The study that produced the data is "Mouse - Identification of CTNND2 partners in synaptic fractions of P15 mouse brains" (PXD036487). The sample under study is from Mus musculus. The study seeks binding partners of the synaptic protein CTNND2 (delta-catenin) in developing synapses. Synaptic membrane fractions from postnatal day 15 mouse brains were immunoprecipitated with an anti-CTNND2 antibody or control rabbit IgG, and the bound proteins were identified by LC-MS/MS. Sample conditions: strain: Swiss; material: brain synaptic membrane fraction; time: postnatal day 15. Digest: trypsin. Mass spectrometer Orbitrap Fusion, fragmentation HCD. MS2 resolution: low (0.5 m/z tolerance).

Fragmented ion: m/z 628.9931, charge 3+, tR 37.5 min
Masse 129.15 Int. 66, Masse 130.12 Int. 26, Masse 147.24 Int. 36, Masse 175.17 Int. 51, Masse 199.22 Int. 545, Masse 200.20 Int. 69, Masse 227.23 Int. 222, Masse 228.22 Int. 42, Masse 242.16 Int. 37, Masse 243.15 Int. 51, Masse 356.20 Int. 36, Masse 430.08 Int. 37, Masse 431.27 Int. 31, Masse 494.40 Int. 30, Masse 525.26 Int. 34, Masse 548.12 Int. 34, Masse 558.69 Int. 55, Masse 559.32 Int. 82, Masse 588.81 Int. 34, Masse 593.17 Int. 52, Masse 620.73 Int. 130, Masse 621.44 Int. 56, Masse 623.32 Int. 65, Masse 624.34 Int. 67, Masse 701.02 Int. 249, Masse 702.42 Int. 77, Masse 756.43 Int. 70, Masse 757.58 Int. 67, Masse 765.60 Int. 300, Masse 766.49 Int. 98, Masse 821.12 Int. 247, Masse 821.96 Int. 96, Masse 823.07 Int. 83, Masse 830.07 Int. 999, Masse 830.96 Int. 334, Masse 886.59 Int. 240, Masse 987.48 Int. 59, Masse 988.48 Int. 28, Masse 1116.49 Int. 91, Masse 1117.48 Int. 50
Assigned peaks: 175.17 [y1 +R], 559.32 [y4 +QKQ], 987.48 [y8], 494.40 [y8++], 1116.49 [y9 +E], 558.69 [y9++], 701.02 [y12++ +GNI], 765.60 [y13++ +E], 830.07 [y14++ +E], 886.59 [y15++ +L], 227.23 [b2 +LL], 356.20 [b3 +E], 756.43 [y13-H2O++], 821.12 [y14-H2O++], 199.22 [a2], 988.48 [y8 13C], 1117.48 [y9 13C]
Best match: LLEEGNIEEAEVQKQR (99%)
PTMs: none
Formula: C79H133N23O30
Calculated monoisotopic mass: 1883.9589 Da
Backbone bonds with an ion: 8 of 15
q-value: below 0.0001
From protein: Oxysterol-binding protein-related protein 3 (Osbpl3, Q9DBS9)
Protein's organism: Mus musculus
Precursor neutral mass: 1883.957 Da
Order taken from the database: G5-I7, E9-V12, Q13-Q15